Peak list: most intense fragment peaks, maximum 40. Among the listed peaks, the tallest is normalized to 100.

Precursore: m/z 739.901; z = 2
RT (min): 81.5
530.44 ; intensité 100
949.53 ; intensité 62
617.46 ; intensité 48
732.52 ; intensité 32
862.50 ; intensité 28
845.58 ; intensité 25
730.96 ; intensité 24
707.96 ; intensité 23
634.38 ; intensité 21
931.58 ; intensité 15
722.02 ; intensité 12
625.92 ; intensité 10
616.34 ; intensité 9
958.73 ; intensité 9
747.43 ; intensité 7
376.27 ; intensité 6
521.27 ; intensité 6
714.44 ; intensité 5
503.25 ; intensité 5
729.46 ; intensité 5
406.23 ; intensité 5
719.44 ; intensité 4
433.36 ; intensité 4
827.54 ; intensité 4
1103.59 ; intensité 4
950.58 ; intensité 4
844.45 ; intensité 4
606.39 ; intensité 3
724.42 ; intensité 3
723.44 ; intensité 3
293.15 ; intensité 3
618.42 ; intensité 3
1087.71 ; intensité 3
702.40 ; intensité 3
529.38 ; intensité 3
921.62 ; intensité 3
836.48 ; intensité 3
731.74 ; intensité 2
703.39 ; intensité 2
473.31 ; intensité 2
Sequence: EVYELLDSPGK(+229.16) (confidence 99%)
Modifications: a TMT 6/10/11-plex tag on K11 | Elemental formula: C64[13C]4H108N13[15N]O22 | Cleavages seen: 9 of 10 | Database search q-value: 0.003 | Protein: Bifunctional phosphoribosylaminoimidazole carboxylase/phosphoribosylaminoimidazole succinocarboxamide synthetase (PAICS, P22234) | Position in protein: 20-30 | Residues the ladder does not order: E1-V2
Peak labels:
376.27  y1
433.36  y2
530.44  y3
617.46  y4
732.52  y5
845.58  y6
958.73  y7
1087.71  y8
625.92  y9++
521.27  b4
634.38  b5
747.43  b6
862.50  b7
949.53  b8
1103.59  b10
714.44  y5-H2O
827.54  y6-H2O
503.25  b4-H2O
616.34  b5-H2O
729.46  b6-H2O
844.45  b7-H2O
931.58  b8-H2O
606.39  a5
719.44  a6
921.62  a8
730.96  precursor-H2O++
618.42  y4 isotope
950.58  b8 isotope

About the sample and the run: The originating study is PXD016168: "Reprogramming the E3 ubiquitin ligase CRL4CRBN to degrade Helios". Organism: Homo sapiens. Experimental condition: run type: fraction series; strain: Jurkat; material: cells; health: T-cell acute lymphoblastic leukemia cell line; time: 4 hours; tmt channels: vehicle (DMSO) x3, ALV1 1 µM, ALV2 1 µM; fraction: 16. Digest: trypsin. Setup: Orbitrap Fusion Lumos, CID. Fragment m/z values are accurate only to about 0.5.